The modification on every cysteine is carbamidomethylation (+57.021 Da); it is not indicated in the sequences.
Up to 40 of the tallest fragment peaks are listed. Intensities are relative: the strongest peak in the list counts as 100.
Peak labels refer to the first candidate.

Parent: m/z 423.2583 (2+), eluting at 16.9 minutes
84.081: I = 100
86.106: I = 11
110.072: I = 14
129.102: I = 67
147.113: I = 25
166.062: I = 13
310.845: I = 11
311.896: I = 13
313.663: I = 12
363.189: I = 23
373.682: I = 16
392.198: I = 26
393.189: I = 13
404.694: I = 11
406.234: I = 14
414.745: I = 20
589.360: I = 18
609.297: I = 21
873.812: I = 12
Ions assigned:
147.113  y1
363.189  y3
589.360  y5
129.102  y1-H2O
414.745  p-NH3 2+
84.081  imm(K-NH3)
Rank 1: KQLLSEK
Probability correct: 95%
Chemical formula: C37H68N10O12
Theoretical neutral mass: 844.5018 Da
Precursor mass error: +0.3 ppm
Explained intensity: 58%
Bond coverage: 3 of 6
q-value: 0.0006
Protein match: DNA-directed RNA polymerase subunit beta' (rpoC, A0ABM5M3F4)
Position in protein: 147-153
Measured neutral mass: 844.502 Da
Order taken from the database: K1-Q2, S5-E6

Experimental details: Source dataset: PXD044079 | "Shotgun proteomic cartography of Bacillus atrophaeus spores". The origin of the sample is Bacillus atrophaeus ATCC 9372. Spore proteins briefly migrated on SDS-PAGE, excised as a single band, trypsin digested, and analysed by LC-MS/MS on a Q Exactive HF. Conditions of this sample: strain: ATCC 9372; material: spores; extract: SDS-PAGE single band, trypsin digest. enzyme=trypsin. Measurements were performed with Q Exactive HF as the instrument.